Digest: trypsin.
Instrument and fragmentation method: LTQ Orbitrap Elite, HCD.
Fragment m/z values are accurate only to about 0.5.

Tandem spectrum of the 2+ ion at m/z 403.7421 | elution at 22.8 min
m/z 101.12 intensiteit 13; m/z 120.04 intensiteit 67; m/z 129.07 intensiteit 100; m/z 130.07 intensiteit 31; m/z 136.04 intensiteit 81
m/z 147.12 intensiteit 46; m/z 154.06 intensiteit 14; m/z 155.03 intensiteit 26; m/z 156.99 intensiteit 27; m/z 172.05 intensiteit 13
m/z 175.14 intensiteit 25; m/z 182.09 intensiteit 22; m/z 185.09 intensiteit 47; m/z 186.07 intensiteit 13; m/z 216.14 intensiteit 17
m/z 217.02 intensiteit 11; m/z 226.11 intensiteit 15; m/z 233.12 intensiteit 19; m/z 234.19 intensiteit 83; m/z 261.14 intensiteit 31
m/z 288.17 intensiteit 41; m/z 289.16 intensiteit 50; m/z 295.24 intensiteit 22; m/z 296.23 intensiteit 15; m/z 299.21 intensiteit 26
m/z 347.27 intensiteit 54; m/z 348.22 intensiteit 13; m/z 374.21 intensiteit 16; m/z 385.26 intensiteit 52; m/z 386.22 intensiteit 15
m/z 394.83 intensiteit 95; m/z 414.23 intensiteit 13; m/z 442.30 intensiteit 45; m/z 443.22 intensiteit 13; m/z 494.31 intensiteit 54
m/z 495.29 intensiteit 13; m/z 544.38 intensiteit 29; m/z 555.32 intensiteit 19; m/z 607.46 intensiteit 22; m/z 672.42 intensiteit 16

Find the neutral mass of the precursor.
805.470 Da, the result of (m/z minus 1.00728) times 2.

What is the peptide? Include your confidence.
QALFLSK
Confidence in the match: 0.99

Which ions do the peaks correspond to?
mz,ion
147.12,y1+
234.19,y2+
347.27,y3+
494.31,y4+
607.46,y5+
129.07,y1-H2O+
216.14,y2-H2O+
182.09,b2-H2O+
295.24,b3-H2O+
442.30,b4-H2O+
555.32,b5-H2O+
101.12,a1+
172.05,a2+
394.83,prec-H2O++
120.04,F immonium
495.29,y4+ isotope

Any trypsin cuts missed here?
Count: 0.

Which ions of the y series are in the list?
y1, y2, y3, y4 and y5.

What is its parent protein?
Cell division protein FtsZ (ftsZ, B8I3X7, Ruminiclostridium cellulolyticum), residues 48 to 54.